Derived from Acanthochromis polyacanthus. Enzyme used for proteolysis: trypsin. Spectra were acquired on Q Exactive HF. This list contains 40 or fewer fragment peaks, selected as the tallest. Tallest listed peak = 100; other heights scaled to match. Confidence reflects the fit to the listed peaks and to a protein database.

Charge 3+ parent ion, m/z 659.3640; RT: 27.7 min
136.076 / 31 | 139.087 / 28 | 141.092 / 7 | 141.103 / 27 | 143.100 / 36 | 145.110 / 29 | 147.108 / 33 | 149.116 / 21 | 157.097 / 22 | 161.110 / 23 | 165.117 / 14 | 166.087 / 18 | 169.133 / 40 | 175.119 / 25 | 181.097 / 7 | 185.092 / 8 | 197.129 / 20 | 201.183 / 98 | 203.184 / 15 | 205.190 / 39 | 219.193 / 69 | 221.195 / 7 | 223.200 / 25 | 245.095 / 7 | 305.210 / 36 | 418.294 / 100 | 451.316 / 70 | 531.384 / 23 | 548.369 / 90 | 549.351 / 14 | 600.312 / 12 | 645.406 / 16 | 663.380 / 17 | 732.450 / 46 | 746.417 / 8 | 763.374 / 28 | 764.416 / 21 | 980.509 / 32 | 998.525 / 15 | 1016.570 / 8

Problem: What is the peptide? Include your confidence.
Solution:
1) (+304.21)-IMNTFSVM(+15.99)PSPK(+304.21) - near certain, 99%

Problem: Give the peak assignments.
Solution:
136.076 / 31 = ? | 139.087 / 28 = ? | 141.092 / 7 = ? | 141.103 / 27 = ? | 143.100 / 36 = ? | 145.110 / 29 = ? | 147.108 / 33 = ? | 149.116 / 21 = ? | 157.097 / 22 = ? | 161.110 / 23 = ? | 165.117 / 14 = ? | 166.087 / 18 = ? | 169.133 / 40 = ? | 175.119 / 25 = ? | 181.097 / 7 = ? | 185.092 / 8 = ? | 197.129 / 20 = ? | 201.183 / 98 = ? | 203.184 / 15 = ? | 205.190 / 39 = ? | 219.193 / 69 = ? | 221.195 / 7 = ? | 223.200 / 25 = ? | 245.095 / 7 = ? | 305.210 / 36 = cleaved tag | 418.294 / 100 = b1 | 451.316 / 70 = y1 | 531.384 / 23 = ? | 548.369 / 90 = y2 | 549.351 / 14 = ? | 600.312 / 12 = ? | 645.406 / 16 = ? | 663.380 / 17 = b3 | 732.450 / 46 = y4 | 746.417 / 8 = b4-H2O | 763.374 / 28 = ? | 764.416 / 21 = b4 | 980.509 / 32 = b6-H2O | 998.525 / 15 = b6 | 1016.570 / 8 = ?

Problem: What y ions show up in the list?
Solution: y1, y2 and y4.

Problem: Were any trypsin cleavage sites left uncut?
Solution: Zero missed sites.

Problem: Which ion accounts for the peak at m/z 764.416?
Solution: m/z 764.416 corresponds to b4, i.e. the first 4 residues (IMNT), charge 1+.

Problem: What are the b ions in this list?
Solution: b1, b3, b4 and b6.